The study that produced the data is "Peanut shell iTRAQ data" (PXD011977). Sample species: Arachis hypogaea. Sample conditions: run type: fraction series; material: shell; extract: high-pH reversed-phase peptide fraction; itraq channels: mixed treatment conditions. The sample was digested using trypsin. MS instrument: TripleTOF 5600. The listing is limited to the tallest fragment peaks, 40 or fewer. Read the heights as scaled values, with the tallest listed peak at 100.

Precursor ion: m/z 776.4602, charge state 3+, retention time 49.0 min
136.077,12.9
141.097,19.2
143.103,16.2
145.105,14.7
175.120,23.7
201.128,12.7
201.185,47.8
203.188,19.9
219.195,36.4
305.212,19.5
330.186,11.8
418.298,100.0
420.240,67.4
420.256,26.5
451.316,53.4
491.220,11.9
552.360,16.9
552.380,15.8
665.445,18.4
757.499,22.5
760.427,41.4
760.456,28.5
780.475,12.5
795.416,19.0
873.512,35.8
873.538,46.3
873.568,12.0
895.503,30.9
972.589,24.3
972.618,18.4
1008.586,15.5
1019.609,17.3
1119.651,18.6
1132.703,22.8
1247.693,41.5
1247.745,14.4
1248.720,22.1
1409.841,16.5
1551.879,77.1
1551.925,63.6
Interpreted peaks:
305.212: cleaved tag
418.298: b(1)
451.316: y(1)
552.360: y(2)
665.445: y(3)
760.456: b(5)
780.475: y(4)
873.538: b(6)
895.503: y(5)
972.589: b(7)
1008.586: y(6)
1119.651: b(8)
Candidate: [iTRAQ8plex]-LPTSGIVFISLN[Deamidated]DLTK[iTRAQ8plex]
Conf.: 70%
Also possible: [iTRAQ8plex]-LPTSGIVFLSLN[Deamidated]DLTK[iTRAQ8plex] 25%
These differ only by I and L, which have the same mass.
Observed mass: 2326.359 Da